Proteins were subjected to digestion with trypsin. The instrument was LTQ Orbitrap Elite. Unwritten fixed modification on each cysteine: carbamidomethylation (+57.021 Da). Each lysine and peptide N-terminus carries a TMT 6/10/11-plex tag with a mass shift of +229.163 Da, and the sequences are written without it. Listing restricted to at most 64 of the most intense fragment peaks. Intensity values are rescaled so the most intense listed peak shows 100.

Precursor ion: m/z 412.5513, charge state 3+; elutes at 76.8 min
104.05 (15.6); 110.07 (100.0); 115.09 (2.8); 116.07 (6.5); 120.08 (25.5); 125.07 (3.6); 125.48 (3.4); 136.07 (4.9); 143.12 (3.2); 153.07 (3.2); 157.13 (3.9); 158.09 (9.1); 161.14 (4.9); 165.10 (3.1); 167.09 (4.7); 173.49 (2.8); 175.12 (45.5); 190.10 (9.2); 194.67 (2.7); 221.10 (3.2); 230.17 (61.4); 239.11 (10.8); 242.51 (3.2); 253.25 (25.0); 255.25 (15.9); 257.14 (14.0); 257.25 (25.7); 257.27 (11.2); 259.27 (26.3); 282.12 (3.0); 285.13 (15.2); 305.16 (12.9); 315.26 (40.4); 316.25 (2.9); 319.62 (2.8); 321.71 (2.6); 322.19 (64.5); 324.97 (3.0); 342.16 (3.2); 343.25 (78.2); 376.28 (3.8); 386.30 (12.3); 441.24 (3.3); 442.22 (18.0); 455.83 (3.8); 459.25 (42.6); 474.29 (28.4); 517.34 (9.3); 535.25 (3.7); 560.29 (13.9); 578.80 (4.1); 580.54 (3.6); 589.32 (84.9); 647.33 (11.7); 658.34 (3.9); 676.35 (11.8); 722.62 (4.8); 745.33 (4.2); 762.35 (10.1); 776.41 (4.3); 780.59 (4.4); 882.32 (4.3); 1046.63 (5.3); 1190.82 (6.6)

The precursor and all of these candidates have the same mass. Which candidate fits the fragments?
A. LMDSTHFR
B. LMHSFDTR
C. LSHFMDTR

Best fit: A
The b and y ion matches total 10 for A, 4 for B and 2 for C.

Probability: 0.99
Peak labels: [(104.05, "M immonium"), (110.07, "H immonium"), (120.08, "F immonium"), (158.09, "y1-NH3"), (175.12, "y1"), (221.10, "internal TH-H2O"), (230.17, "cleaved tag"), (239.11, "internal TH"), (257.14, "internal HF-CO"), (285.13, "internal HF"), (305.16, "y2-NH3"), (315.26, "a1"), (322.19, "y2"), (343.25, "b1"), (441.24, "y3-H2O"), (442.22, "y3-NH3"), (459.25, "y3"), (474.29, "b2"), (560.29, "y4"), (589.32, "b3"), (647.33, "y5"), (658.34, "b4-H2O"), (676.35, "b4"), (745.33, "y6-NH3"), (762.35, "y6")]